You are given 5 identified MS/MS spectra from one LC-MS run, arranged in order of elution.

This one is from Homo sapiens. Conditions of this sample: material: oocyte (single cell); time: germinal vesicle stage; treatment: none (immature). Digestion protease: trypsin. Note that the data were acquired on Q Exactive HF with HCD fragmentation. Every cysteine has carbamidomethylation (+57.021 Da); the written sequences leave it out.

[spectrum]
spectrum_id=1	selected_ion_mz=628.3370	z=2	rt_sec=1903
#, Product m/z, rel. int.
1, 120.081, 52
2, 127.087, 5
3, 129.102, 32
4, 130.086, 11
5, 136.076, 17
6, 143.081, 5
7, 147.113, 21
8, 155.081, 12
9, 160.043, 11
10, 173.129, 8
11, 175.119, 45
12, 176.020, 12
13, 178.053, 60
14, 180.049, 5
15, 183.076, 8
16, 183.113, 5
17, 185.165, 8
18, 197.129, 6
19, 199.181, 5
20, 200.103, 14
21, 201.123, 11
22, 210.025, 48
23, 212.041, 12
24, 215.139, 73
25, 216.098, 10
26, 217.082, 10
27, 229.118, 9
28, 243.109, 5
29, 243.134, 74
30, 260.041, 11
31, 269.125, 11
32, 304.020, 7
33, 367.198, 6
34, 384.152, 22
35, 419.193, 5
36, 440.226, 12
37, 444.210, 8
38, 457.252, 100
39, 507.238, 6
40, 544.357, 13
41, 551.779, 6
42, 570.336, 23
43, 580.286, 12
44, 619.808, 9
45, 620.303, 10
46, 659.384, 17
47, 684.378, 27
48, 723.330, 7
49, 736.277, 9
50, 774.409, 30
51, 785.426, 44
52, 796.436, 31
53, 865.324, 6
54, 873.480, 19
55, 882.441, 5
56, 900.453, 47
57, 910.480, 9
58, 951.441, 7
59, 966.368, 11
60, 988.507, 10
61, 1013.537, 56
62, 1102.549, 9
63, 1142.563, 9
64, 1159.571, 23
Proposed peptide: LELDTNLPANR [99%]
Mods: none; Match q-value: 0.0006
Matched peaks: y1 = 175.12, int LD-CO = 201.12, a2 = 215.14, int TN = 216.10, int DT = 217.08, int LD = 229.12, b2 = 243.13, y4-NH3 = 440.23, int LDTN = 444.21, y4 = 457.25, y5 = 570.34, y6 = 684.38, y7 = 785.43, y8-H2O = 882.44, y8 = 900.45, y9 = 1013.54

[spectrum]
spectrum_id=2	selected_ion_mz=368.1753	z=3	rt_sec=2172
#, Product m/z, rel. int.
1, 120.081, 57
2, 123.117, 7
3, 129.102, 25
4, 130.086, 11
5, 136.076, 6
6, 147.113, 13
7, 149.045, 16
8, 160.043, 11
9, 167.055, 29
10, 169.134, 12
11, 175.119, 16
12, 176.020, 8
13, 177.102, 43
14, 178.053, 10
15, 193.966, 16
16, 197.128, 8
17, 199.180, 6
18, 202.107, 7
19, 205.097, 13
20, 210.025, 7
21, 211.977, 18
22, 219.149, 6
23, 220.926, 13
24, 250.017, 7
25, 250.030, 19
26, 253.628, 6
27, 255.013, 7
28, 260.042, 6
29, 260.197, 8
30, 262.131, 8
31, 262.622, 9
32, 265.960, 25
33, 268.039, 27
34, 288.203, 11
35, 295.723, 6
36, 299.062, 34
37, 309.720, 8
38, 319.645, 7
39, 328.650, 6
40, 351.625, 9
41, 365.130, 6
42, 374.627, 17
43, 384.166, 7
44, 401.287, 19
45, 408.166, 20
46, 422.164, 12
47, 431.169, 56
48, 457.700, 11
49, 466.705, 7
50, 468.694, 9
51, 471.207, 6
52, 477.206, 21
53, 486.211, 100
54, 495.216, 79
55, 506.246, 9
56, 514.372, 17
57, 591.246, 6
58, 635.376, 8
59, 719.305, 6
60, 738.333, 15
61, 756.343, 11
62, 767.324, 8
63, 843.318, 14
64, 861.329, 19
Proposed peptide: LGFEDGSVLK and a calcium ion in place of two protons (+37.947 Da), position not fixed by the fragments [90%]
Protein's organism: Homo sapiens
Matched peaks: imm F = 120.08, y1-H2O = 129.10, y1-NH3 = 130.09, y1 = 147.11, y2 = 260.20, y6-H2O 2+ = 319.65, y6 2+ = 328.65, y7-H2O 2+ = 384.17, y8-H2O 2+ = 457.70, y8 2+ = 466.71, y9-H2O 2+ = 486.21, y9 2+ = 495.22, y7-H2O = 767.32, b8 = 843.32

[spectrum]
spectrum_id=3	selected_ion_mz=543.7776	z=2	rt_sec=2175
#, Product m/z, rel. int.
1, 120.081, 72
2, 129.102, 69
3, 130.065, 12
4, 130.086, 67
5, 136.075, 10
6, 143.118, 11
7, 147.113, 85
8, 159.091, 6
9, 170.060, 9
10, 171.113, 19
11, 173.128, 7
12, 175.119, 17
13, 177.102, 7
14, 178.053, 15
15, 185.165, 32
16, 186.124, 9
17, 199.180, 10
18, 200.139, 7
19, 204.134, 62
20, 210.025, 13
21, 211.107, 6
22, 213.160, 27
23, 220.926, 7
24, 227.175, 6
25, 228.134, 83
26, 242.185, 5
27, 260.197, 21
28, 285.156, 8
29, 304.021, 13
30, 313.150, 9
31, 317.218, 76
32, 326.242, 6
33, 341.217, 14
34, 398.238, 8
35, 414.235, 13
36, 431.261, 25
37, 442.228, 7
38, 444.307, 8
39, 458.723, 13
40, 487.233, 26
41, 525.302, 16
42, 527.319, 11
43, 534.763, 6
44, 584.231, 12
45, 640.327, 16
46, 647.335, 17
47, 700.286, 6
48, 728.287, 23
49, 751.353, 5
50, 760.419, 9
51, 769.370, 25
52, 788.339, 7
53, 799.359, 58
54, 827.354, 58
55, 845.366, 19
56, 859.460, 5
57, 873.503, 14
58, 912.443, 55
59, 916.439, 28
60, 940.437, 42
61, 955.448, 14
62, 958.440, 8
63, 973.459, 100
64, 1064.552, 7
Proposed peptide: LGFEDGSVLK and a sodium ion in place of a proton (+21.982 Da), position not fixed by the fragments [90%]
Protein's organism: Homo sapiens
Matched peaks: imm F = 120.08, y1-H2O = 129.10, y1-NH3 = 130.09, a2 = 143.12, y1 = 147.11, b2 = 171.11, int VL-CO = 185.17, int VL = 213.16, y2-H2O = 242.19, y2 = 260.20, y8 2+ = 458.72, y9 2+ = 487.23, b5 = 584.23, y6 = 640.33, b7 = 728.29, y7-H2O = 751.35, y7 = 769.37, a8 = 799.36, b8 = 827.35, a9 = 912.44, y8 = 916.44, b9 = 940.44, y9-H2O = 955.45, y9 = 973.46

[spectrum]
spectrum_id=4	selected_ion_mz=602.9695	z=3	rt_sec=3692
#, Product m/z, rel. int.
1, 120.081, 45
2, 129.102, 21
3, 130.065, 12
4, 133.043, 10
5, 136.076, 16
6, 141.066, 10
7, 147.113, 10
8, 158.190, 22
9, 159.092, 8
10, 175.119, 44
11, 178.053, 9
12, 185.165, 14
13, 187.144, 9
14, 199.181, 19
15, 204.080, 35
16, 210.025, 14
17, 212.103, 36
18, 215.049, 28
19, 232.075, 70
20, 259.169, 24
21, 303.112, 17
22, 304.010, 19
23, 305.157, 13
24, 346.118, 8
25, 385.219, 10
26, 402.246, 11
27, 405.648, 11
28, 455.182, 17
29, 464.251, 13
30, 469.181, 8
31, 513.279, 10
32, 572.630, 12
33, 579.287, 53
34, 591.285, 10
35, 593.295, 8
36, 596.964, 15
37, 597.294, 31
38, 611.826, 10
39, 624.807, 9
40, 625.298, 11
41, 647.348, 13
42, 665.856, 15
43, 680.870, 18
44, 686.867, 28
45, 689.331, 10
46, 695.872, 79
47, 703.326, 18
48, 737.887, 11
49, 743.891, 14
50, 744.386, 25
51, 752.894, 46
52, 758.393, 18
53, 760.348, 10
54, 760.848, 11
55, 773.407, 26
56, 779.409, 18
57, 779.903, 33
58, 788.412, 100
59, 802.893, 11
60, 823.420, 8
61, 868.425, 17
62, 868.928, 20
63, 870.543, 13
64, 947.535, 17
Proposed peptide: ACANPAAGSVILLENLR with a potassium ion in place of a proton (+37.956 Da) (unlocalised) [90%]
Protein's organism: Homo sapiens
Matched peaks: imm C(cam) = 133.04, y1 = 175.12, a2 = 204.08, int NP = 212.10, b2 = 232.08, b3 = 303.11, int CAN = 346.12, y3-NH3 = 385.22, y3 = 402.25, y16 3+ = 579.29, precursor-H2O 3+ = 596.96, precursor-NH3 3+ = 597.29, y11 2+ = 611.83, y12 2+ = 647.35, y13-H2O 2+ = 686.87, y13 2+ = 695.87, y14-H2O 2+ = 743.89, y14-NH3 2+ = 744.39, y14 2+ = 752.89, y15-H2O 2+ = 779.41, y15-NH3 2+ = 779.90, y15 2+ = 788.41, y16 2+ = 868.43, y16 2+ iso1 = 868.93

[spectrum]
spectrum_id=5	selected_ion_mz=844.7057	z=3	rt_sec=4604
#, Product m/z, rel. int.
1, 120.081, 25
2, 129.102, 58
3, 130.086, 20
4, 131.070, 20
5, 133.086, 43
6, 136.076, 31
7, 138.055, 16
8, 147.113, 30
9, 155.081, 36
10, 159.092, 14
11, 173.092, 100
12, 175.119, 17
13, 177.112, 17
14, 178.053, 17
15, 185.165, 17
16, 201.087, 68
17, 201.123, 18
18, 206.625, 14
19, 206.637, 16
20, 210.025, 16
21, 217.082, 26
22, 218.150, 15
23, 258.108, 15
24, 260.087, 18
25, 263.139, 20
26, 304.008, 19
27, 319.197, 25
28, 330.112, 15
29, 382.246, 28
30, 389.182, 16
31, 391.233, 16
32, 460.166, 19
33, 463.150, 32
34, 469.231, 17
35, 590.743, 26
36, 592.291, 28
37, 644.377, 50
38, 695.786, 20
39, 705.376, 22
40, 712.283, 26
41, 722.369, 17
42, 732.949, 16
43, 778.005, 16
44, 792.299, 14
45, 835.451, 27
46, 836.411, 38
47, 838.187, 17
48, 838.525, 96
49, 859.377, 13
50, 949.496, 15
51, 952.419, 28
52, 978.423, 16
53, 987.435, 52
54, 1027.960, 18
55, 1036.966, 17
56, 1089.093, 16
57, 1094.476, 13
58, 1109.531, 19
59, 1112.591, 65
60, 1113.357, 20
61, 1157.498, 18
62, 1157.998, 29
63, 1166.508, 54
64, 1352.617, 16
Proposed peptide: AEGSDVANAVLDGADCIMLSGETAK with a potassium ion in place of a proton (+37.956 Da); the site is not settled [90%]
Protein's organism: Homo sapiens
Matched peaks: y1-H2O = 129.10, y1-NH3 = 130.09, y1 = 147.11, a2 = 173.09, b2 = 201.09, y2-NH3 = 201.12, y2 = 218.15, b3 = 258.11, int GSD = 260.09, y3 = 319.20, int MLSG = 389.18, b5 = 460.17, y6 = 592.29, y7 = 705.38, y23 3+ = 778.01, y8 = 836.41, y16 2+ = 859.38, y9 = 949.50, y19-H2O 2+ = 978.42, y19 2+ = 987.44, y20-H2O 2+ = 1027.96, y20 2+ = 1036.97, y21 2+ = 1094.48, y10 = 1109.53, y23-H2O 2+ = 1157.50, y23-NH3 2+ = 1158.00, y23 2+ = 1166.51, y13 = 1352.62